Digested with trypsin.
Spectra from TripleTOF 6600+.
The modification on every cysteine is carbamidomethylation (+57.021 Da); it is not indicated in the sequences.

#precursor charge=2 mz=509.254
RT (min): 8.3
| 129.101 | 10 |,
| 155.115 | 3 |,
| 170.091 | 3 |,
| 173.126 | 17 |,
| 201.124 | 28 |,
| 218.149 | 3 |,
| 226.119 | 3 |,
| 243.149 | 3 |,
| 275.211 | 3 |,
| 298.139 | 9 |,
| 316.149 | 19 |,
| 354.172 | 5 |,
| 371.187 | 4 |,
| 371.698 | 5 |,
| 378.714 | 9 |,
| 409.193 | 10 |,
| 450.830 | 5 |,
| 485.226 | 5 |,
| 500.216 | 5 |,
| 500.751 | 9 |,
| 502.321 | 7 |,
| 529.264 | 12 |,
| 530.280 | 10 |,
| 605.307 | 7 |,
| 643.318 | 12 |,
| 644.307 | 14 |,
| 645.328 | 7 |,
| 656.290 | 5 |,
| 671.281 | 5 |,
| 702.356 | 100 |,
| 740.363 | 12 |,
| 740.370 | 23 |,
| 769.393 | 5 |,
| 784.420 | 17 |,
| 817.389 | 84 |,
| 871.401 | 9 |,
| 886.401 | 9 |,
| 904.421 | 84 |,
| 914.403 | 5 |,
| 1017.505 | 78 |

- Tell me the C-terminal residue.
  K = lysine.

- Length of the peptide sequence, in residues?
  Peptide length = 9 residues.

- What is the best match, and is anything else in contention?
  {"ISDPQQMAK": "99%"}

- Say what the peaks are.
    129.101 y1-H2O
  173.126 a2
  201.124 b2
  218.149 y2
  226.119 internal PQ
  298.139 b3-H2O
  316.149 b3
  409.193 y7^2
  500.751 precursor-NH3^2
  605.307 y5
  702.356 y6
  817.389 y7
  871.401 b8
  886.401 y8-H2O
  904.421 y8
  1017.505 precursor